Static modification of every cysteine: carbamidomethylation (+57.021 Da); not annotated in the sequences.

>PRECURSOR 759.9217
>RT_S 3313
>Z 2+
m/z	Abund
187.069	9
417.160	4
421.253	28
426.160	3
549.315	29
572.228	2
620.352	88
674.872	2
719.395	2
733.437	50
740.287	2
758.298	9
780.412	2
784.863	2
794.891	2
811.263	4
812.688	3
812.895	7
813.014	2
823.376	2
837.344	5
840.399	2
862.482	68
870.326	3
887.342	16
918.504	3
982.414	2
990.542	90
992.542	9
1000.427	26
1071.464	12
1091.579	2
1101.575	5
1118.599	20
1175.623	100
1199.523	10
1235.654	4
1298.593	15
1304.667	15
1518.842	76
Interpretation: VAIGSTASISITDVGK
Certainty: 0.90
Formula: C65H115N17O24
Calculated monoisotopic mass: 1517.8301 Da
Precursor mass error: -0.8 ppm
Backbone bonds with an ion: 5 of 15
Protein's organism: Cuniculiplasma divulgatum
Measured neutral mass: 1517.829 Da
Assignments: 719.395 y7 | 990.542 y10 +ASI | 1091.579 y11 +T | 1235.654 y13 +GS | 674.872 y14 2+ +I | 1518.842 precursor

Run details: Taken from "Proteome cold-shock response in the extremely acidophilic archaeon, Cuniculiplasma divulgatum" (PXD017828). Biological source: Cuniculiplasma divulgatum. The study asks how the acidophilic archaeon Cuniculiplasma divulgatum responds to a short cold shock. Triplicate exponential cultures grown at 37 °C were split; one half was placed at 0 °C for 3 h while the other half stayed at 37 °C, and intracellular proteomes were compared by label-free quantification. Cells bead-beaten in ammonium bicarbonate with protease inhibitors; RapiGest denaturation, DTT/iodoacetamide, overnight trypsin digestion; glycophosphorylase B standard spiked; nanoACQUITY UPLC with SYNAPT G2-Si label-free quantification. Experimental condition: strain: S5 (JCM 30642T); material: cells; medium: modified DSMZ medium 88. The proteins underwent trypsin digestion.